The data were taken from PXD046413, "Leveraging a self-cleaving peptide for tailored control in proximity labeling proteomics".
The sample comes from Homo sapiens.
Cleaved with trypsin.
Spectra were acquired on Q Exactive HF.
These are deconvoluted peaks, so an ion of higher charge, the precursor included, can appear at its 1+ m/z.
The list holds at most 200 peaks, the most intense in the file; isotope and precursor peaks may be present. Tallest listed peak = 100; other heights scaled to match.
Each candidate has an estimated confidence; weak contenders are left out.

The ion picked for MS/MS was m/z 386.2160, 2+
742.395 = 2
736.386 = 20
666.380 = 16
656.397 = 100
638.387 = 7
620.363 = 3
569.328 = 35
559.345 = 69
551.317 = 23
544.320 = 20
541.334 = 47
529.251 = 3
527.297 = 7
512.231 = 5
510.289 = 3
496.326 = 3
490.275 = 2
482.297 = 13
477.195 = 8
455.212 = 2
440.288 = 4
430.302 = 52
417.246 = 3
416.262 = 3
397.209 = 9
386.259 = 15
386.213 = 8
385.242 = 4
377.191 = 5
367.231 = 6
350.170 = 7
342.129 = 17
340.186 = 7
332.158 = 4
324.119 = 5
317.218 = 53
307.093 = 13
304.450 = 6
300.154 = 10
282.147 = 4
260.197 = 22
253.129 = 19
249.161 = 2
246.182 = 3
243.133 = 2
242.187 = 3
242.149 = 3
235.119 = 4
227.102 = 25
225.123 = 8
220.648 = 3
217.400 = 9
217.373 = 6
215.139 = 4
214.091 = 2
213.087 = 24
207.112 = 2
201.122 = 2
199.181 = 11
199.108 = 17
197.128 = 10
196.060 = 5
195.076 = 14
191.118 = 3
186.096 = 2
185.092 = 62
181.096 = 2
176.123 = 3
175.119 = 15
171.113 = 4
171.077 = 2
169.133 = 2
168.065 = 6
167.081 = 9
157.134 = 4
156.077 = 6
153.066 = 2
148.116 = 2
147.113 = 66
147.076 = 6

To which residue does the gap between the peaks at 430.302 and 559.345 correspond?
The separation is 129.043, consistent with glutamate (E) at residue mass 129.043.

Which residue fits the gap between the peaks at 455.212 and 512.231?
They sit 57.019 apart, and that matches glycine (G) (residue mass 57.021).

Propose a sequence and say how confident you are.
DPELGLK, 99%

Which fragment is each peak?
147.113: y1 | 148.116: y1 iso1 | 171.113: internal-LG | 185.092: a2 | 186.096: a2 iso1 | 195.076: b2-H2O | 199.108: internal-PE-CO | 213.087: b2 | 214.091: b2 iso1 | 215.139: internal-EL-CO | 225.123: internal-EL-H2O | 227.102: internal-PE | 242.187: y2-H2O | 243.133: internal-EL | 260.197: y2 | 282.147: internal-ELG-H2O | 300.154: internal-ELG | 317.218: y3 | 324.119: b3-H2O | 340.186: internal-PEL | 342.129: b3 | 386.213: precursor++ | 397.209: internal-PELG | 430.302: y4 | 455.212: b4 | 510.289: internal-PELGL | 512.231: b5 | 541.334: y5-H2O | 559.345: y5 | 638.387: y6-H2O | 656.397: y6

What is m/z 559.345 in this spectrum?
m/z 559.345: y5, the last 5 residues (ELGLK), charge 1+.